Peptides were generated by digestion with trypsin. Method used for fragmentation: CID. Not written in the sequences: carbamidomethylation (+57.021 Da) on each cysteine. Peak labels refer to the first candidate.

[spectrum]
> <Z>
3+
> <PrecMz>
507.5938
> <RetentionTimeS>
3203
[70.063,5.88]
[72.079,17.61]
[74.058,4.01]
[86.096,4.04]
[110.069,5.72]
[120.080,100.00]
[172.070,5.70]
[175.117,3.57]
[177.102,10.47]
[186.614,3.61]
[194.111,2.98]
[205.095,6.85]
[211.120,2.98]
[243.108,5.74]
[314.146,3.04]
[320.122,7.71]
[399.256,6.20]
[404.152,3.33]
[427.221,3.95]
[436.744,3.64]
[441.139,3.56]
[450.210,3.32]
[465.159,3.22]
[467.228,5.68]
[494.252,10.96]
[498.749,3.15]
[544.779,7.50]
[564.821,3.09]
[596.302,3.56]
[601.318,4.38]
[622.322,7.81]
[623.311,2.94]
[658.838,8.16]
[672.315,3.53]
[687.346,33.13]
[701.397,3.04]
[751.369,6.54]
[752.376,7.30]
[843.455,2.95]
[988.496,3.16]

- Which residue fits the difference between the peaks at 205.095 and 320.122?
  The gap is 115.027, which matches aspartate (D), residue mass 115.027.

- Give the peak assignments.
  175.12 y1, 622.32 y5, 751.37 y6, 494.25 y8++, 544.78 y9++, 601.32 y10++, 658.84 y11++, 687.35 y12++, 205.10 b2, 320.12 b3, 450.21 b8++, 752.38 b7-H2O, 177.10 a2, 72.08 imm(V), 74.06 imm(T), 86.10 imm(L/I), 110.07 imm(H), 120.08 imm(F)

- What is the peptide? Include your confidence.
  FGDITHVEANYVR
Estimated confidence: fairly confident

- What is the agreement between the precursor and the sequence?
  The computed m/z is 507.5879; the error is therefore +11.6 ppm.

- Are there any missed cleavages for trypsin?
  Missed sites: 0.

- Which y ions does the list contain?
  y1, y5, y6, y8, y9, y10, y11 and y12.

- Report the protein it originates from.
  Oxidoreductase (HFX_2703, I3R821), residues 142 to 154.